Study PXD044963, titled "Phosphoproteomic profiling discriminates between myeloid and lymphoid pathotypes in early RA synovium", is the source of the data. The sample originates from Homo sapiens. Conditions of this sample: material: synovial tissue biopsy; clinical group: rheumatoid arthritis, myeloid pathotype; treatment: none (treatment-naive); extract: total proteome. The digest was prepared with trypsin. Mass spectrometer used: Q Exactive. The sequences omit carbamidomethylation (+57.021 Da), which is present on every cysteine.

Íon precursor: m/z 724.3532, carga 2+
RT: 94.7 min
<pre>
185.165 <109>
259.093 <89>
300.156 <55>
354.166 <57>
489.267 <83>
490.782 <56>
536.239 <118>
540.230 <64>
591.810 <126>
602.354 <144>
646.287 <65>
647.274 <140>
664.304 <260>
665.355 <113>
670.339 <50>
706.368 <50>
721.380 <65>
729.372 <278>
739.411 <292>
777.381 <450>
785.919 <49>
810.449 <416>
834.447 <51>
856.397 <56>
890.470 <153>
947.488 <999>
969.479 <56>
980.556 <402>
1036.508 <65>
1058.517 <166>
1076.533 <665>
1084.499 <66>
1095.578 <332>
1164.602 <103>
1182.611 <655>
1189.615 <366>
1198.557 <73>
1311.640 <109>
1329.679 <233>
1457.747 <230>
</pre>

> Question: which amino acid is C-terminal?
Lysine, i.e. K.

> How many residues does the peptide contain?
Length: 12 residues.

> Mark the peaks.
y_4 = 536.239 | y_5 +Q = 664.304 | y_6 +I = 777.381 | y_7 +L = 890.470 | y_8 +G = 947.488 | y_9 +E = 1076.533 | y_10 +L = 1189.615 | b_2 +EE = 259.093 | y_5-H2O = 646.287 | y_5-NH3 = 647.274 | y_9-H2O = 1058.517 | b_3-H2O = 354.166 | b_5-H2O = 540.230 | int. LEG = 300.156

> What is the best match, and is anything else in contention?
EELEGLIQEQ(+0.98)MK - high, 85%; else something else - very low, 15%

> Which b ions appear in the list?
b2.